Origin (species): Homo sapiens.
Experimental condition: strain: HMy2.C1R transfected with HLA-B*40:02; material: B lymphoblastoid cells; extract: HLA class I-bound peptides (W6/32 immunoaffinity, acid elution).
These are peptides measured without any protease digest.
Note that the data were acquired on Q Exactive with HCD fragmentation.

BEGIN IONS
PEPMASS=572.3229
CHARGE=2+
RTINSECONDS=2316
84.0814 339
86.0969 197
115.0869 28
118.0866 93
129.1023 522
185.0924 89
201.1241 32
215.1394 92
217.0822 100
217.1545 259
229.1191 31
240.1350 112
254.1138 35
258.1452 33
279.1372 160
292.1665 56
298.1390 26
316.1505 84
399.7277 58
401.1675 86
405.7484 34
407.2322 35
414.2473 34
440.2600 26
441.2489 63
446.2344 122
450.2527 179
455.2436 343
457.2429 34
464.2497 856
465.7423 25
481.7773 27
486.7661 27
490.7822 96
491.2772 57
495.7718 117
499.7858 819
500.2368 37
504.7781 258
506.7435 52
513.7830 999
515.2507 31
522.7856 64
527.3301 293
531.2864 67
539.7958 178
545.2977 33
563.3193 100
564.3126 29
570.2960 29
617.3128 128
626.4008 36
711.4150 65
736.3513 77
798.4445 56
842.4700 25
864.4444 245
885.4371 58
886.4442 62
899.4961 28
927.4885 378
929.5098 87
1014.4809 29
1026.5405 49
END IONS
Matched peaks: 118.0866: y1 +V | 217.1545: y2 +V | 617.3128: y6 | 414.2473: b3 +REK | 527.3301: b4 +L | 711.4150: b6 +PS | 798.4445: b7 +S | 399.7277: b7 2+ | 927.4885: b8 +E | 464.2497: b8 2+ | 513.7830: b9 2+ +V | 455.2436: b8-H2O 2+ | 504.7781: b9-H2O 2+ | 899.4961: a8 | 563.3193: precursor-H2O 2+ | 185.0924: int PS | 201.1241: int EV-CO | 217.0822: int SE | 229.1191: int EV | 298.1390: int SEV-H2O | 316.1505: int SEV | 401.1675: int PSSE | 500.2368: int PSSEV | 84.0814: K-NH3 immonium | 86.0969: L/I immonium
Likeliest peptide: REKLPSSEVV [near certain]
Modifications: none | Precursor mass error: +1.5 ppm | Backbone bonds with an ion: 6 of 9 | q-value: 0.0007 | Protein: TRAF-interacting protein with FHA domain-containing protein A (TIFA, Q96CG3) | Protein positions: 38-47 | Order not shown by the fragments: R1-K3, P5-S6
Probably mixed in: KESEVYKM(ox)L, charge 2, m/z 571.79; its peaks: 258.1452: b2 | 279.1372: y2 | 407.2322: y3 | 570.2960: y4 | 736.3513: b6 | 864.4444: b7 | 885.4371: y7 | 1014.4809: y8